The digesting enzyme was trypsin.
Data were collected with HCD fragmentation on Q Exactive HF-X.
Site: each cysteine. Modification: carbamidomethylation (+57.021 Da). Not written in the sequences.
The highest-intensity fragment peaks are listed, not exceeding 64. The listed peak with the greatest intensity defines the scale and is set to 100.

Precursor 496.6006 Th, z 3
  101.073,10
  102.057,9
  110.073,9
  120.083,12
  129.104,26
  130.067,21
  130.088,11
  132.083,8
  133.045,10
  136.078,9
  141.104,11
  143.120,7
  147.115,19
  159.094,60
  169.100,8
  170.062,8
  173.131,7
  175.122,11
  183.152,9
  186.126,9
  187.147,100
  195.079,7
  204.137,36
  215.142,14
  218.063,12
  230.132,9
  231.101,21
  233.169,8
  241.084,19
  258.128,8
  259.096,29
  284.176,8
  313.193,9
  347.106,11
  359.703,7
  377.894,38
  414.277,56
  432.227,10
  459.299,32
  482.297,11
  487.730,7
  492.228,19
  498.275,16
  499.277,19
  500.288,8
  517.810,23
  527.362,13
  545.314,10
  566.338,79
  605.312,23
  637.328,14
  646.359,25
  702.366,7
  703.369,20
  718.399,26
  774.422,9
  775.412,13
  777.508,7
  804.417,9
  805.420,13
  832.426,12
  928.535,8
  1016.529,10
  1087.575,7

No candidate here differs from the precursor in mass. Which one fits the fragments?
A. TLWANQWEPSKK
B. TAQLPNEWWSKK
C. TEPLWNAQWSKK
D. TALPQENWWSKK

TLWANQWEPSKK, labeled A.

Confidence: almost certain
Explained peaks: 147.115 y1+; 459.299 y4+; 774.422 y6+; 1016.529 y8+; 1087.575 y9+; 637.328 y10++; 215.142 b2+; 129.104 y1-H2O+; 130.088 y1-NH3+; 187.147 a2+; 313.193 int PSK; 101.073 imm Q; 102.057 imm E; 159.094 imm W